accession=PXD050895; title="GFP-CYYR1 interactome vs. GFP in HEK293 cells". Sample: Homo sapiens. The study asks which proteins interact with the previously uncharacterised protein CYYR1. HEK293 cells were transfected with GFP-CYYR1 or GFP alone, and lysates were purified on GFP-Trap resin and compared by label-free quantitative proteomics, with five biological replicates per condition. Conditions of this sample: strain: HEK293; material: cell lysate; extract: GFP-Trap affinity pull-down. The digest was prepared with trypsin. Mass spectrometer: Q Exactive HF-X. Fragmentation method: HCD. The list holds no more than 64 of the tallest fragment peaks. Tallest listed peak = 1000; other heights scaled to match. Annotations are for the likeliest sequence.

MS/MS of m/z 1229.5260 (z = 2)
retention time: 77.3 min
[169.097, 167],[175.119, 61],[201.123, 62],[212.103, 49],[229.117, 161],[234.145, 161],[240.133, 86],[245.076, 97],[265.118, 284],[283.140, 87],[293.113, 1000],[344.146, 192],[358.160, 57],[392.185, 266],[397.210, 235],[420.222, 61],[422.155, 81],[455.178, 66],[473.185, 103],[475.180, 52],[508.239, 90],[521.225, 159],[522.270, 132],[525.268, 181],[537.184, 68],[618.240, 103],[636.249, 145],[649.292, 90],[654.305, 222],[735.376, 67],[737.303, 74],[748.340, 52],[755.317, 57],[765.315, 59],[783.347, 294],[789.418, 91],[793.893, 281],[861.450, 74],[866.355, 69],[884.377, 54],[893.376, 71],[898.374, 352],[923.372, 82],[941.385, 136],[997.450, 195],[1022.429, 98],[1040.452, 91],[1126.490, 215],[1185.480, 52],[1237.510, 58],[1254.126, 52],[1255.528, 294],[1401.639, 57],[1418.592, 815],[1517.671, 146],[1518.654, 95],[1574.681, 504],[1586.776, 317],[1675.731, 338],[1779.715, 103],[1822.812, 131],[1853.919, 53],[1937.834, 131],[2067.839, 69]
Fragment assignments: 201.123 -> internal EV-28, 229.117 -> internal EV, 234.145 -> y2, 245.076 -> internal ED, 265.118 -> a2, 293.113 -> b2, 344.146 -> internal VED, 358.160 -> internal EVE, 392.185 -> b3, 397.210 -> y3, 422.155 -> internal YEE, 473.185 -> internal EVED, 508.239 -> y4-17, 521.225 -> b4, 525.268 -> y4, 618.240 -> b5-18, 636.249 -> b5, 654.305 -> y5, 765.315 -> b6-18, 783.347 -> y6, 866.355 -> b7-18, 884.377 -> b7, 898.374 -> y7, 923.372 -> b8-18, 941.385 -> b8, 997.450 -> y8, 1022.429 -> b9-18, 1040.452 -> b9, 1126.490 -> y9, 1237.510 -> y10-18, 1255.528 -> y10, 1418.592 -> y11, 1517.671 -> y12, 1574.681 -> y13, 1675.731 -> b14, 1822.812 -> y15, 1937.834 -> y16
Top hit: YEVEDFTGVYEEVDEEQYSK 99%
Modified residues: none | Molecular formula: C109H152N22O43 | Protein's organism: Homo sapiens | Measured neutral mass: 2457.037 Da | Residues whose order the peaks leave open: Y1-E2, F6-T7, S19-K20